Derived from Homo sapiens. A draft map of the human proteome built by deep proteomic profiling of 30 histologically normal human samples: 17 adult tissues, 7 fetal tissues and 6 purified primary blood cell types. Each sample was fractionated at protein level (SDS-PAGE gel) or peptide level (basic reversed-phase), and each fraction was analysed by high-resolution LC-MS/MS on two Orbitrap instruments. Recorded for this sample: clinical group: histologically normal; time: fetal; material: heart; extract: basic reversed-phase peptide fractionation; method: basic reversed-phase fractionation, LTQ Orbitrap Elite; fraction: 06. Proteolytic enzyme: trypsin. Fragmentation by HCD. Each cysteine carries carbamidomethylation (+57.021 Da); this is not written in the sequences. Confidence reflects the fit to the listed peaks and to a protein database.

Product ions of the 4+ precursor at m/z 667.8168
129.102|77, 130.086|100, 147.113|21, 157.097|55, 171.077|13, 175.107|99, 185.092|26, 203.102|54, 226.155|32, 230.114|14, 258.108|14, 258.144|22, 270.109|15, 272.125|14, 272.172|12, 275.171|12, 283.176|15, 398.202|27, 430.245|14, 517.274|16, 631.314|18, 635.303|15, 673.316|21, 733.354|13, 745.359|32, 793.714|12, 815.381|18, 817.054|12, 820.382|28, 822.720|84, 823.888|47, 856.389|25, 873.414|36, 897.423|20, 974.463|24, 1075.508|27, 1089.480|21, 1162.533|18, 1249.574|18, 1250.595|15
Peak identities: y1+ at 147.113, y2+ at 275.171, y4+ at 517.274, y5+ at 631.314, y6+ at 745.359, y7+ at 873.414, y8+ at 974.463, y9+ at 1075.508, y10+ at 1162.533, y11+ at 1249.574, y15++ at 823.888, y16++ at 897.423, y22+++ at 793.714, y23+++ at 822.720, b2+ at 203.102, y1-H2O+ at 129.102, y1-NH3+ at 130.086, y2-NH3+ at 258.144, y15-NH3++ at 815.381, b2-H2O+ at 185.092, b3-H2O+ at 272.125, a2+ at 175.107, internal-PK at 226.155, internal-TQ at 230.114, internal-DGP at 270.109, internal-GPK at 283.176, internal-DGPK at 398.202, internal-GPKF at 430.245
Candidates:
1. TTSSTDGPKFPGDKSSTTQNNNQQK (prob. 99%)
Modifications: none
Chemical formula: C108H174N34O45
Calculated mass: 2667.2372 Da
Error: +0.3 ppm
Cleavages seen: 14 of 24
Order taken from the database: S4-K9, P11-K14, N22-Q23